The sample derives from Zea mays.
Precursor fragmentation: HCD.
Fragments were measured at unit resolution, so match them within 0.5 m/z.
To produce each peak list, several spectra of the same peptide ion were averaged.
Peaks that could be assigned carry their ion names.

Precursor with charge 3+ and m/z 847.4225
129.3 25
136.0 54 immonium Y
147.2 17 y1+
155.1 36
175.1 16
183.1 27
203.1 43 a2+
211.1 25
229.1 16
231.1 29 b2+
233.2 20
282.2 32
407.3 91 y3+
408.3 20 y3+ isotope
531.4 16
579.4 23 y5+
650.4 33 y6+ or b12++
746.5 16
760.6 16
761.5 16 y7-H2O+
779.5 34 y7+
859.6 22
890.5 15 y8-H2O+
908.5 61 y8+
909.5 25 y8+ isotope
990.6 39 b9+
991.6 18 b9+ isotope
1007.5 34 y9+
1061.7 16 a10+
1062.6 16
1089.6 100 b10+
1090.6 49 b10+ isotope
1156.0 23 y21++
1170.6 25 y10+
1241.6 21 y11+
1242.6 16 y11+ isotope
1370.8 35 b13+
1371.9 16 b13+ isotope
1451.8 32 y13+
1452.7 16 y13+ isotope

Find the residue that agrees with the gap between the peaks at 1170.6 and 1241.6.
Observed difference: 71.0. Matching residue: alanine (A). Residue mass: 71.0.

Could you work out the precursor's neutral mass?
It comes to 2539.246 Da, via (m/z − 1.00728) × 3.

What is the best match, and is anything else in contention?
1) VMIFFSAHGVPLAYVEEAGDPYK [confident]

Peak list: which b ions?
b2, b9, b10 and b13.

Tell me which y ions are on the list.
y1, y3, y5, y7, y8, y9, y10, y11, y13 and y21.